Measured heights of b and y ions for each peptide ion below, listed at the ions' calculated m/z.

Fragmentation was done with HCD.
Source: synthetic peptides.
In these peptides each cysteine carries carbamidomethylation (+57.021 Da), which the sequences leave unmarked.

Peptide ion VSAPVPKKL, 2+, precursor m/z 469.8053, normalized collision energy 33
• mz=132.102 intensity=0.03 ion=y1
• mz=187.108 intensity=0.18 ion=b2
• mz=243.176 intensity=0.01 ion=y4(2+)
• mz=258.145 intensity=0.01 ion=b3
• mz=260.197 intensity=0.20 ion=y2
• mz=292.710 intensity=0.01 ion=y5(2+)
• mz=341.237 intensity=0.35 ion=y6(2+)
• mz=355.198 intensity=0.04 ion=b4
• mz=376.755 intensity=0.17 ion=y7(2+)
• mz=388.292 intensity=0.04 ion=y3
• mz=404.258 intensity=0.01 ion=b8(2+)
• mz=420.271 intensity=0.06 ion=y8(2+)
• mz=485.345 intensity=1.00 ion=y4
• mz=584.413 intensity=0.09 ion=y5
• mz=681.466 intensity=0.41 ion=y6
• mz=752.503 intensity=0.14 ion=y7
• mz=807.509 intensity=0.01 ion=b8
• mz=839.535 intensity=0.22 ion=y8

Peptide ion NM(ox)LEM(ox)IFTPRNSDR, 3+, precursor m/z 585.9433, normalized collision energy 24
• mz=175.119 intensity=0.07 ion=y1
• mz=262.086 intensity=0.38 ion=b2
• mz=372.691 intensity=0.04 ion=y6(2+)
• mz=375.170 intensity=0.06 ion=b3
• mz=423.215 intensity=0.13 ion=y7(2+)
• mz=496.749 intensity=0.11 ion=y8(2+)
• mz=504.212 intensity=0.01 ion=b4
• mz=626.809 intensity=0.21 ion=y10(2+)
• mz=691.330 intensity=0.65 ion=y11(2+)
• mz=747.872 intensity=1.00 ion=y12(2+)
• mz=821.390 intensity=0.01 ion=y13(2+)

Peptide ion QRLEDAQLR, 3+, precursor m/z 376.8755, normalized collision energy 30
• mz=143.087 intensity=0.01 ion=b2(2+)
• mz=175.119 intensity=0.68 ion=y1
• mz=199.629 intensity=0.10 ion=b3(2+)
• mz=264.150 intensity=0.02 ion=b4(2+)
• mz=285.167 intensity=0.20 ion=b2
• mz=288.203 intensity=0.97 ion=y2
• mz=321.664 intensity=0.07 ion=b5(2+)
• mz=398.251 intensity=0.20 ion=b3
• mz=416.262 intensity=1.00 ion=y3
• mz=487.299 intensity=0.68 ion=y4
• mz=500.780 intensity=0.15 ion=y8(2+)
• mz=527.294 intensity=0.20 ion=b4
• mz=602.326 intensity=0.51 ion=y5
• mz=642.321 intensity=0.65 ion=b5
• mz=713.358 intensity=0.23 ion=b6
• mz=731.368 intensity=0.10 ion=y6
• mz=844.452 intensity=0.09 ion=y7

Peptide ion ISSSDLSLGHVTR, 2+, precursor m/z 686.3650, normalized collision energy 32
• mz=175.119 intensity=0.13 ion=y1
• mz=201.123 intensity=0.32 ion=b2
• mz=276.167 intensity=0.19 ion=y2
• mz=288.155 intensity=0.02 ion=b3
• mz=341.703 intensity=0.02 ion=y6(2+)
• mz=375.187 intensity=0.03 ion=b4
• mz=375.235 intensity=0.15 ion=y3
• mz=385.219 intensity=0.06 ion=y7(2+)
• mz=441.761 intensity=0.11 ion=y8(2+)
• mz=490.214 intensity=0.21 ion=b5
• mz=499.275 intensity=0.07 ion=y9(2+)
• mz=512.294 intensity=0.20 ion=y4
• mz=542.791 intensity=0.14 ion=y10(2+)
• mz=569.315 intensity=0.74 ion=y5
• mz=586.307 intensity=0.32 ion=y11(2+)
• mz=603.298 intensity=0.05 ion=b6
• mz=629.823 intensity=0.39 ion=y12(2+)
• mz=682.399 intensity=0.43 ion=y6
• mz=690.330 intensity=0.02 ion=b7
• mz=769.432 intensity=1.00 ion=y7
• mz=803.415 intensity=0.01 ion=b8
• mz=860.436 intensity=0.01 ion=b9
• mz=882.516 intensity=0.41 ion=y8
• mz=997.543 intensity=0.29 ion=y9
• mz=1084.575 intensity=0.26 ion=y10
• mz=1096.563 intensity=0.02 ion=b11
• mz=1171.607 intensity=0.41 ion=y11
• mz=1197.611 intensity=0.01 ion=b12
• mz=1258.639 intensity=0.33 ion=y12

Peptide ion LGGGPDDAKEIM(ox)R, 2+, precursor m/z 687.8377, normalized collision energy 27
• mz=171.113 intensity=0.12 ion=b2
• mz=175.119 intensity=0.19 ion=y1
• mz=228.134 intensity=0.08 ion=b3
• mz=285.156 intensity=0.11 ion=b4
• mz=322.154 intensity=0.08 ion=y2
• mz=435.238 intensity=0.19 ion=y3
• mz=497.235 intensity=0.21 ion=b6
• mz=497.237 intensity=0.21 ion=y8(2+)
• mz=545.763 intensity=0.40 ion=y9(2+)
• mz=564.281 intensity=0.19 ion=y4
• mz=574.274 intensity=0.45 ion=y10(2+)
• mz=602.785 intensity=0.86 ion=y11(2+)
• mz=612.262 intensity=0.22 ion=b7
• mz=631.296 intensity=1.00 ion=y12(2+)
• mz=683.299 intensity=0.06 ion=b8
• mz=692.376 intensity=0.18 ion=y5
• mz=763.413 intensity=0.38 ion=y6
• mz=878.440 intensity=0.29 ion=y7
• mz=940.437 intensity=0.14 ion=b10
• mz=1053.521 intensity=0.12 ion=b11
• mz=1090.520 intensity=0.10 ion=y9

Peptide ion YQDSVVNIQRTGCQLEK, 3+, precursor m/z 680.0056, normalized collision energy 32
• mz=147.113 intensity=0.26 ion=y1
• mz=276.155 intensity=0.14 ion=y2
• mz=292.129 intensity=0.34 ion=b2
• mz=389.239 intensity=0.10 ion=y3
• mz=407.156 intensity=0.10 ion=b3
• mz=494.188 intensity=0.02 ion=b4
• mz=496.253 intensity=0.02 ion=y8(2+)
• mz=517.298 intensity=0.02 ion=y4
• mz=560.282 intensity=0.04 ion=y9(2+)
• mz=616.824 intensity=0.06 ion=y10(2+)
• mz=673.846 intensity=0.31 ion=y11(2+)
• mz=723.380 intensity=0.46 ion=y12(2+)
• mz=734.350 intensity=0.04 ion=y6
• mz=772.914 intensity=0.15 ion=y13(2+)
• mz=816.430 intensity=0.39 ion=y14(2+)
• mz=835.398 intensity=0.05 ion=y7
• mz=873.944 intensity=1.00 ion=y15(2+)
• mz=937.973 intensity=0.11 ion=y16(2+)
• mz=991.499 intensity=0.07 ion=y8
• mz=1119.557 intensity=0.10 ion=y9
• mz=1232.642 intensity=0.06 ion=y10
• mz=1346.685 intensity=0.13 ion=y11
• mz=1445.753 intensity=0.05 ion=y12

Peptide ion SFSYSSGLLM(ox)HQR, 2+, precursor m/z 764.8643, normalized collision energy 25
• mz=175.119 intensity=0.16 ion=y1
• mz=235.108 intensity=0.22 ion=b2
• mz=303.178 intensity=0.17 ion=y2
• mz=322.140 intensity=0.33 ion=b3
• mz=440.236 intensity=0.23 ion=y3
• mz=522.766 intensity=0.19 ion=y9(2+)
• mz=587.272 intensity=0.26 ion=y4
• mz=604.298 intensity=0.21 ion=y10(2+)
• mz=647.814 intensity=1.00 ion=y11(2+)
• mz=700.356 intensity=0.30 ion=y5
• mz=870.461 intensity=0.26 ion=y7
• mz=957.493 intensity=0.65 ion=y8
• mz=1044.526 intensity=0.40 ion=y9
• mz=1207.589 intensity=0.17 ion=y10
• mz=1294.621 intensity=0.19 ion=y11

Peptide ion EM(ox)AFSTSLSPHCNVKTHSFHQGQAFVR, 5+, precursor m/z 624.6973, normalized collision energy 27
• mz=175.119 intensity=0.11 ion=y1
• mz=274.187 intensity=0.03 ion=y2
• mz=277.085 intensity=0.16 ion=b2
• mz=348.122 intensity=0.06 ion=b3
• mz=403.219 intensity=0.06 ion=y7(2+)
• mz=421.256 intensity=0.05 ion=y3
• mz=438.555 intensity=0.05 ion=y11(3+)
• mz=471.749 intensity=0.08 ion=y8(2+)
• mz=472.237 intensity=0.08 ion=y12(3+)
• mz=492.293 intensity=0.03 ion=y4
• mz=588.799 intensity=0.13 ion=y10(2+)
• mz=639.316 intensity=0.08 ion=y16(3+)
• mz=657.329 intensity=1.00 ion=y11(2+)
• mz=677.373 intensity=0.17 ion=y6
• mz=685.003 intensity=0.39 ion=y17(3+)
• mz=707.852 intensity=0.19 ion=y12(2+)
• mz=717.354 intensity=0.90 ion=y18(3+)
• mz=746.364 intensity=0.66 ion=y19(3+)
• mz=771.900 intensity=0.09 ion=y13(2+)
• mz=784.059 intensity=0.33 ion=y20(3+)
• mz=805.432 intensity=0.12 ion=y7
• mz=813.070 intensity=0.55 ion=y21(3+)
• mz=846.752 intensity=0.18 ion=y22(3+)
• mz=875.763 intensity=0.42 ion=y23(3+)
• mz=1075.527 intensity=0.09 ion=y18(2+)

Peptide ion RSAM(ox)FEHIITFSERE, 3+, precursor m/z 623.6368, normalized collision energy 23
• mz=148.060 intensity=0.16 ion=y1
• mz=304.162 intensity=0.06 ion=y2
• mz=438.195 intensity=1.00 ion=b7(2+)
• mz=494.737 intensity=1.00 ion=b8(2+)
• mz=497.764 intensity=0.05 ion=y8(2+)
• mz=520.236 intensity=0.09 ion=y4
• mz=551.279 intensity=0.51 ion=b9(2+)
• mz=566.293 intensity=0.14 ion=y9(2+)
• mz=601.803 intensity=0.19 ion=b10(2+)
• mz=667.305 intensity=0.19 ion=y5
• mz=675.337 intensity=0.04 ion=b11(2+)
• mz=718.853 intensity=0.03 ion=b12(2+)
• mz=738.324 intensity=0.10 ion=b6
• mz=768.352 intensity=0.46 ion=y6
• mz=783.375 intensity=0.03 ion=b13(2+)
• mz=861.425 intensity=0.04 ion=b14(2+)
• mz=875.383 intensity=0.12 ion=b7
• mz=881.436 intensity=0.64 ion=y7
• mz=994.520 intensity=0.14 ion=y8